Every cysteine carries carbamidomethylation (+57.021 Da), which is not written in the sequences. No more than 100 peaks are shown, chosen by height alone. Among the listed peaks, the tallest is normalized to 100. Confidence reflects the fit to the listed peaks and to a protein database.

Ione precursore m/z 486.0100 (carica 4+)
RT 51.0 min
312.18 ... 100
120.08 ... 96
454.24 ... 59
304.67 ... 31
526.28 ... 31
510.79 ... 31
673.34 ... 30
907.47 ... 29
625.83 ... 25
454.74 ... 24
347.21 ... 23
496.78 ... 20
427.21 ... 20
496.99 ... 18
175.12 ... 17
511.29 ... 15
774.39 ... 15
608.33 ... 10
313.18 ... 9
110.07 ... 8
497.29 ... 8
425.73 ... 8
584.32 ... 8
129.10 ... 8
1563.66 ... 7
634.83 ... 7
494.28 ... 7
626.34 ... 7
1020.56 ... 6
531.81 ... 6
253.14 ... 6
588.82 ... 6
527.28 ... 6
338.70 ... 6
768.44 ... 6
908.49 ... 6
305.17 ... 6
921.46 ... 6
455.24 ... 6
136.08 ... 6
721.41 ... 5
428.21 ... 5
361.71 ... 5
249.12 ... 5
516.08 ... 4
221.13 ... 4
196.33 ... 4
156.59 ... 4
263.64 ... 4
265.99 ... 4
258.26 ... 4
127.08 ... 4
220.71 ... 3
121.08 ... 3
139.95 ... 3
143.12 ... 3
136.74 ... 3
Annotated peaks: y1 (175.12) | y2 (312.18) | y2^2 (156.59) | y3 (427.21) | y4 (526.28) | y4^2 (263.64) | y5 (673.34) | y6 (774.39) | y7 (921.46) | b4 (494.28) | b5 (608.33) | b5^2 (304.67) | b6 (721.41) | b7^2 (425.73) | b8 (907.47) | b8^2 (454.24) | b9 (1020.56) | b9^2 (510.79) | b10^2 (584.32) | b11^2 (634.83) | b11-18^2 (625.83) | FT-28 internal (221.13) | FT internal (249.12) | immonium H (110.07) | immonium F (120.08) | immonium F+i (121.08) | b5^2+i (305.17) | y2+i (313.18) | y3+i (428.21) | b8^2+i (454.74) | b8^2+2i (455.24) | b9^2+i (511.29) | y4+i (527.28) | b11-18^2+i (626.34)
ID: ISRHNIEGIFTFVDHR (0.99)
Monoisotopic mass: 1940.0017 Da; Precursor mass error: +4.7 ppm; Backbone bonds with an ion: 12 of 15; Taxon: Homo sapiens

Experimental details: Sample source (organism): Homo sapiens. The spectra were recorded with HCD fragmentation.